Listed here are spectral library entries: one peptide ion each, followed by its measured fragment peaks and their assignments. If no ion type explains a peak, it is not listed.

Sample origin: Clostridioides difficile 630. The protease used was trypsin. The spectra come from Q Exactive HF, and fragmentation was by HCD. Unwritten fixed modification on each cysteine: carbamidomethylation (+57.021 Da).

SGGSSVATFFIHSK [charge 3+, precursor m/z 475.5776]
110.072[0.16] "immonium H"
117.066[0.23] "a2"
120.081[1.00] "immonium F"
127.049[0.03] "b2-H2O"
129.103[0.52] "y1-H2O"
130.087[0.14] "y1-NH3"
145.061[0.22] "b2"
147.113[0.23] "y1"
202.083[0.06] "b3"
234.145[0.07] "y2"
240.135[0.04] "SVA-H2O internal"
258.146[0.08] "SVA internal"
353.195[0.07] "y3-H2O"
371.200[0.28] "y3"
398.221[0.06] "FIH internal"
484.291[0.08] "y4"
631.359[0.30] "y5"
778.426[0.19] "y6"
879.470[0.22] "y7"
932.504[0.06] "y8-H2O"
950.507[0.23] "y8"
1118.603[0.04] "y10-H2O"
Confidence: high, 99%

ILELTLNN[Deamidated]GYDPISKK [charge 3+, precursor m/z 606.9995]
102.055[0.03] "immonium E"
129.102[0.38] "y1-H2O"
130.087[0.09] "y1-NH3"
136.076[0.43] "immonium Y"
147.113[0.18] "y1"
183.150[0.07] "PI-CO internal"
187.144[0.30] "LT-CO internal"
197.129[0.10] "LT-H2O internal"
199.181[1.00] "a2"
211.144[0.06] "PI internal"
215.139[0.47] "LT internal"
216.135[0.17] "SK internal"
225.124[0.07] "LE-H2O internal"
227.176[0.42] "b2"
228.135[0.06] "LN internal"
243.134[0.35] "LE internal"
275.207[0.05] "y2"
286.692[0.03] "y5 2+"
298.176[0.10] "PIS internal"
326.172[0.29] "DPI internal"
329.182[0.02] "TLN internal"
344.183[0.18] "ELT internal"
344.226[0.02] "y3-H2O"
356.219[0.14] "b3"
362.240[0.23] "y3"
426.270[0.07] "PISK internal"
451.147[0.02] "N[Deamidated]GYD internal"
454.249[0.07] "y8 2+"
457.267[0.10] "LELT internal"
511.762[0.07] "y9 2+"
552.344[0.04] "b5-H2O"
554.366[0.03] "y5-H2O"
560.270[0.05] "y10-NH3 2+"
568.784[0.13] "y10 2+"
572.378[0.87] "y5"
625.326[0.09] "y11 2+"
675.849[0.13] "y12 2+"
687.403[0.08] "y6"
732.386[0.08] "y13 2+"
787.913[0.07] "y14-H2O 2+"
788.392[0.02] "y14-NH3 2+"
796.915[0.09] "y14 2+"
850.474[0.07] "y7"
907.487[0.37] "y8"
1004.497[0.04] "y9-H2O"
1022.513[0.43] "y9"
1118.541[0.07] "y10-H2O"
1119.545[0.12] "y10-NH3"
1136.562[0.45] "y10"
1232.614[0.03] "y11-NH3"
1249.643[0.11] "y11"
1350.697[0.07] "y12"
Confidence: high, 99%

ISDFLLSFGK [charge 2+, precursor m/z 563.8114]
120.081[0.66] "immonium F"
129.103[1.00] "y1-H2O"
147.113[0.15] "y1"
173.129[0.57] "a2"
201.124[0.42] "b2"
204.135[0.37] "y2"
235.108[0.12] "SF internal"
261.159[0.14] "FL internal"
263.102[0.12] "DF internal"
316.152[0.16] "b3"
350.135[0.35] "SDF internal"
351.203[0.49] "y3"
376.188[0.14] "DFL internal"
438.235[0.80] "y4"
463.220[0.35] "b4"
551.320[0.52] "y5"
664.406[0.38] "y6"
811.469[0.31] "y7"
926.507[0.46] "y8"
1013.532[0.84] "y9"
Confidence: high, 99%

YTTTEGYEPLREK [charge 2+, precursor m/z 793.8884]
129.103[0.14] "y1-H2O"
130.087[0.07] "y1-NH3"
136.076[0.66] "immonium Y"
147.113[0.08] "y1"
237.124[0.33] "a2"
247.108[0.24] "b2-H2O"
265.118[0.25] "b2"
348.156[0.12] "b3-H2O"
449.203[0.06] "b4-H2O"
611.315[0.10] "y10 2+"
625.372[0.07] "y5-NH3"
642.391[0.92] "y5"
661.833[0.22] "y11 2+"
712.356[0.10] "y12 2+"
771.435[0.35] "y6"
934.509[0.09] "y7"
991.520[1.00] "y8"
1120.565[0.57] "y9"
1221.617[0.40] "y10"
1322.642[0.41] "y11"
Confidence: high, 99%